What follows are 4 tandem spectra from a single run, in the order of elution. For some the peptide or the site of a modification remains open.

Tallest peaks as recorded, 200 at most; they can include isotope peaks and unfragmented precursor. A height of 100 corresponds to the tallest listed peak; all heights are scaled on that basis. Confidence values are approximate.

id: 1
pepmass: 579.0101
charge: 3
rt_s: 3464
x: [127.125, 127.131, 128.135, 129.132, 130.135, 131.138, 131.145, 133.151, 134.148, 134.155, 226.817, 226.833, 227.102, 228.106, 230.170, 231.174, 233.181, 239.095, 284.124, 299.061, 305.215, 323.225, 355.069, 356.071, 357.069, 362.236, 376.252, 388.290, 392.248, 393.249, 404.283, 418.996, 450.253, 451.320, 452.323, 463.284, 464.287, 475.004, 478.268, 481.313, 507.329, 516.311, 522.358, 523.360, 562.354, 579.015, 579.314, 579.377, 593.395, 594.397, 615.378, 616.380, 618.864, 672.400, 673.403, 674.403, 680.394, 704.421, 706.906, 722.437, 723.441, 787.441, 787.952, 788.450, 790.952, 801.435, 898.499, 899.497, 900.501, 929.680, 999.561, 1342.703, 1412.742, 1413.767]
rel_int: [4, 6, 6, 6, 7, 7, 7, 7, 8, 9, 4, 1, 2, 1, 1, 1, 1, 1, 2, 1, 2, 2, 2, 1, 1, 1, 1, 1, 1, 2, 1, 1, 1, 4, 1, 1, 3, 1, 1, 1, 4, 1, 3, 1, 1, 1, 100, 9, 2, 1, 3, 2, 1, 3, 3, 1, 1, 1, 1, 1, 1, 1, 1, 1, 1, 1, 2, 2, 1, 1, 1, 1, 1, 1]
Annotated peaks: 134.155 (reporter ion); 134.148 (reporter ion); 131.145 (reporter ion); 133.151 (reporter ion); 131.138 (reporter ion); 130.135 (reporter ion); 127.131 (reporter ion); 128.135 (reporter ion); 129.132 (reporter ion); 127.125 (reporter ion); 451.320 (y1); 672.400 (b5); 615.378 (b4); 522.358 (y2); 673.403 (b5 iso1); 593.395 (y3); 899.497 (b7 iso1); 616.380 (b4 iso1); 305.215 (tag ion); 284.124 (internal GPE); 898.499 (b7); 722.437 (y4); 516.311 (b3); 452.323 (y1 iso1); 594.397 (y3 iso1); 523.360 (y2 iso1); 900.501 (b7 iso2); 674.403 (b5 iso2); 362.236 (b1); 704.421 (y4-18); 723.441 (y4 iso1)
Candidate: [TMTpro]-GPGVGPEIEAAK[TMTpro] selected as M+2
Posterior probability: 99%
PTMs: a TMTpro tag on the N-terminus and a TMTpro tag on K12
Formula: C65[13C]14H131N15[15N]4O23
Intensity explained: 40%
Protein's organism: Bdellovibrio bacteriovorus
Neutral mass: 1734.008 Da (M+2 peak)

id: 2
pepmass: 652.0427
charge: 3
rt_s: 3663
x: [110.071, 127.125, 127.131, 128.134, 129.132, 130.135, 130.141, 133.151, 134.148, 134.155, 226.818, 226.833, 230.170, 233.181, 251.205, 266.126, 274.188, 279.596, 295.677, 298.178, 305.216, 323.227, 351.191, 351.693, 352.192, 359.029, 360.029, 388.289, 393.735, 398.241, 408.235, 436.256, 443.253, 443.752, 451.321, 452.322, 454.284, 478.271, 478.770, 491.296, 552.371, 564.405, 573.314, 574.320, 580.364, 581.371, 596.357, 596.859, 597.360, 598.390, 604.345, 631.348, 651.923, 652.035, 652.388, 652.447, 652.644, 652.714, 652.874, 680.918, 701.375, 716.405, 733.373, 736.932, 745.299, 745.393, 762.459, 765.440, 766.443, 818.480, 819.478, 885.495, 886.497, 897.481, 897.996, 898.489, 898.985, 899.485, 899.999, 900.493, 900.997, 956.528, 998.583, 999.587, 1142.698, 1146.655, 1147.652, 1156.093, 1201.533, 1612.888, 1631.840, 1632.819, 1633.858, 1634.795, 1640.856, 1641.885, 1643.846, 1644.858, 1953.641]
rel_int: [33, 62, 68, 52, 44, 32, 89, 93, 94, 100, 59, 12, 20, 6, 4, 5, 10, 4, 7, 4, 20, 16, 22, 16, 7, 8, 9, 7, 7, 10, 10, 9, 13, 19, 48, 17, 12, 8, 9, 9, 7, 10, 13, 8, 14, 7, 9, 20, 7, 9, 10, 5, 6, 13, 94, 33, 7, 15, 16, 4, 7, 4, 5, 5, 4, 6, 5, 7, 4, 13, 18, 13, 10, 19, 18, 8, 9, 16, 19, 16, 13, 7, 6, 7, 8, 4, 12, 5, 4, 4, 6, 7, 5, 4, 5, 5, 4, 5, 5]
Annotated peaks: 134.155 (reporter ion); 134.148 (reporter ion); 133.151 (reporter ion); 130.141 (reporter ion); 127.131 (reporter ion); 127.125 (reporter ion); 128.134 (reporter ion); 451.321 (y1); 129.132 (reporter ion); 110.071 (imm H); 130.135 (reporter ion); 351.191 (b3^2+); 305.216 (tag ion); 443.752 (b5^2+ iso1); 819.478 (y4 iso1); 452.322 (y1 iso1); 351.693 (b3^2+ iso1); 818.480 (y4); 443.253 (b5^2+); 573.314 (b2); 885.495 (b5); 886.497 (b5 iso1); 436.256 (b1); 478.770 (y5^2+ iso1); 598.390 (y2); 478.271 (y5^2+); 574.320 (b2 iso1); 701.375 (b3); 999.587 (b6 iso1); 352.192 (b3^2+ iso2); 998.583 (b6)
Candidate: [TMTpro]-MHQIALHGYFK[TMTpro] selected as M+1
Posterior probability: 99%
PTMs: a TMTpro tag on the N-terminus and a TMTpro tag on K11
Formula: C79[13C]14H143N19[15N]4O20S
Intensity explained: 56%
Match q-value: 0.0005
Neutral mass: 1953.106 Da (M+1 peak)

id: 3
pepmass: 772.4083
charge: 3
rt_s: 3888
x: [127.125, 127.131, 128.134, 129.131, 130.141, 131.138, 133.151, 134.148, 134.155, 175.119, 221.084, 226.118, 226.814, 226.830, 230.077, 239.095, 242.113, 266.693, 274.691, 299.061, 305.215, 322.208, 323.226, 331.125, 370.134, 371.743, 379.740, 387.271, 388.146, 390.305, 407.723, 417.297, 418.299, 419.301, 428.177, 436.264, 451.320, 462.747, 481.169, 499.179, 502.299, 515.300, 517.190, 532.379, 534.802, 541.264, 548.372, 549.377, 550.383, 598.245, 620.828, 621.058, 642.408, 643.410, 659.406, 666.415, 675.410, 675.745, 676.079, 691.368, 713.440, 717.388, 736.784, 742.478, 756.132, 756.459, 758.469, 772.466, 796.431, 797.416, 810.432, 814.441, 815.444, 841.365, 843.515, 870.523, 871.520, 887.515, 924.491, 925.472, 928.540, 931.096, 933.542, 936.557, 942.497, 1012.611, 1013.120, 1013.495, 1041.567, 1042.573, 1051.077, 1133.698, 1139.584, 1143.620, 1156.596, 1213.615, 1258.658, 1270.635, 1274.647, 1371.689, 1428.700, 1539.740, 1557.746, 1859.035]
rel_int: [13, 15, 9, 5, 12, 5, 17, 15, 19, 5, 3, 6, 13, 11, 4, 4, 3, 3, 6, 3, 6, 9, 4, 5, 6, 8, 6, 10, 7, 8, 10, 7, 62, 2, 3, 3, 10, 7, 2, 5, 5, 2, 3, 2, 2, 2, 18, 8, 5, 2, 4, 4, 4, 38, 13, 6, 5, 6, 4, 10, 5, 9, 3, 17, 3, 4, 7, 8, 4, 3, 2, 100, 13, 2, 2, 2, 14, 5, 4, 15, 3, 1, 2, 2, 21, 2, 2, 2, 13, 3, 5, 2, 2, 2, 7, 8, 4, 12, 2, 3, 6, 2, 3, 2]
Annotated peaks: 814.441 (y7); 418.299 (b1); 942.497 (y8); 134.155 (reporter ion); 133.151 (reporter ion); 134.148 (reporter ion); 127.131 (reporter ion); 925.472 (y8-17); 1041.567 (y9); 659.406 (b3); 127.125 (reporter ion); 815.444 (y7 iso1); 130.141 (reporter ion); 1270.635 (y12); 387.271 (y3); 407.723 (y7^2+); 128.134 (reporter ion); 717.388 (y6); 1213.615 (y11); 390.305 (a1); 1156.596 (y10); 758.469 (b4); 462.747 (y8-18^2+); 226.118 (internal QP); 1428.700 (y14); 305.215 (tag ion); 887.515 (b5); 131.138 (reporter ion); 502.299 (y4); 129.131 (reporter ion); 175.119 (y1); 331.125 (internal SQD); 230.077 (internal GGD); 924.491 (y8-18); 796.431 (y7-18); 1371.689 (y13); 1557.746 (y15); 242.113 (internal P[Oxidation]Q); 1042.573 (y9 iso1); 797.416 (y7-17); 428.177 (internal PSQD); 419.301 (b1 iso1); 1274.647 (b10); 541.264 (internal PSQDL); 1539.740 (y15-18)
Candidate: [TMTpro]-LP[Oxidation]QVEGTGGDVQPSQDLVR
Posterior probability: 30%
Neutral mass: 2314.203 Da

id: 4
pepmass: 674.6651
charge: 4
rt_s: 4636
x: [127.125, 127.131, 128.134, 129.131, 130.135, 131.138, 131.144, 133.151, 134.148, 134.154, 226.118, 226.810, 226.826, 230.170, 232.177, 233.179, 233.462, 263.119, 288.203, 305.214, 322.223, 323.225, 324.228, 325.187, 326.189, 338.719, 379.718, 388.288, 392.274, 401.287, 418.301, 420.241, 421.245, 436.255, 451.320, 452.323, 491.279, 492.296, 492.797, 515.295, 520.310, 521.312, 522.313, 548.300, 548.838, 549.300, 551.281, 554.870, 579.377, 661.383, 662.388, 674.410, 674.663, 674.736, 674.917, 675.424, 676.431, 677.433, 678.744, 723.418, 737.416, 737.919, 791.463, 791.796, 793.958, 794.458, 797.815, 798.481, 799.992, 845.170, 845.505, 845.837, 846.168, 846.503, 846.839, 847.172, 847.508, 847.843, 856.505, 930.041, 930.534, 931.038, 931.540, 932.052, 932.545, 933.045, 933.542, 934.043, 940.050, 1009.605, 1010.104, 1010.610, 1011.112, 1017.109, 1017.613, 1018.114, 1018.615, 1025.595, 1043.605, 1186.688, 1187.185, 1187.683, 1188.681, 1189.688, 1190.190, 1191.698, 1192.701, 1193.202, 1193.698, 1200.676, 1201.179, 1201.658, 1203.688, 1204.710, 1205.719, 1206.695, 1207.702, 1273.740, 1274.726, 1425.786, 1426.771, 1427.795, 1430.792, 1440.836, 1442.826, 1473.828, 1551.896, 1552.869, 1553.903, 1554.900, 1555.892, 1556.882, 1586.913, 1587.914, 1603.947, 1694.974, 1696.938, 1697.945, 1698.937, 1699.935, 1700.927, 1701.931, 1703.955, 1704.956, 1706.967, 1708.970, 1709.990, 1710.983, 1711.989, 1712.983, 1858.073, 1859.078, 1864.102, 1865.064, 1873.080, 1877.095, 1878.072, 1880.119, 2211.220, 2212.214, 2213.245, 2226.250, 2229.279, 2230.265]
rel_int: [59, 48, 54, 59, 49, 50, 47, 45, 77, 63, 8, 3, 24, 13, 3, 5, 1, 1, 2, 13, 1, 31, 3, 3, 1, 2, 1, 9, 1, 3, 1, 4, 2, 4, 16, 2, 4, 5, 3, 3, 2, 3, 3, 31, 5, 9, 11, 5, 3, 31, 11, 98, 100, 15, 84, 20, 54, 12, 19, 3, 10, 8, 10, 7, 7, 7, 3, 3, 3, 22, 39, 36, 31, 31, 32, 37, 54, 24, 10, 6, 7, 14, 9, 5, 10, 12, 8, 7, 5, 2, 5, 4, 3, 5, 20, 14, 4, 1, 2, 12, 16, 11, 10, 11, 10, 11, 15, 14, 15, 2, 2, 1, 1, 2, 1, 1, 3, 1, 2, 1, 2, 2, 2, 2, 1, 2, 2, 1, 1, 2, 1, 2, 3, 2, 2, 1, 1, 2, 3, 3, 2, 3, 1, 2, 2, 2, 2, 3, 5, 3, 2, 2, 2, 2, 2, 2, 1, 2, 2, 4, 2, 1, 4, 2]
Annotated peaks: 674.663 (p^4+ iso1); 674.410 (p^4+); 674.917 (p^4+ iso2); 134.148 (reporter ion); 134.154 (reporter ion); 127.125 (reporter ion); 129.131 (reporter ion); 128.134 (reporter ion); 676.431 (y3); 131.138 (reporter ion); 130.135 (reporter ion); 127.131 (reporter ion); 131.144 (reporter ion); 133.151 (reporter ion); 451.320 (y1); 305.214 (tag ion); 677.433 (y3 iso1); 551.281 (b2); 737.416 (b7^2+); 737.919 (b7^2+ iso1); 793.958 (b8^2+); 794.458 (b8^2+ iso1); 554.870 (y4^2+); 1010.104 (b9^2+); 492.296 (b3^2+); 548.838 (b4^2+); 436.255 (b1); 1010.610 (b9^2+ iso1); 799.992 (y8^2+); 579.377 (y2); 1586.913 (b8); 492.797 (b3^2+ iso1); 1011.112 (b9^2+ iso2); 452.323 (y1 iso1); 1587.914 (b8 iso1); 338.719 (y3^2+); 1473.828 (b7)
Candidate: [TMTpro]-MDK[TMTpro]ITEFIK[TMTpro]PQK[TMTpro] selected as M+1
Posterior probability: 99%
PTMs: a TMTpro tag on the N-terminus, a TMTpro tag on K3, a TMTpro tag on K9 and a TMTpro tag on K12
Formula: C99[13C]28H212N20[15N]8O31S
Intensity explained: 51%
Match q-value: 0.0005
Protein's organism: Bdellovibrio bacteriovorus
Neutral mass: 2694.631 Da (M+1 peak)

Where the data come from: Digest: trypsin. The peptides were measured on Orbitrap Fusion Lumos.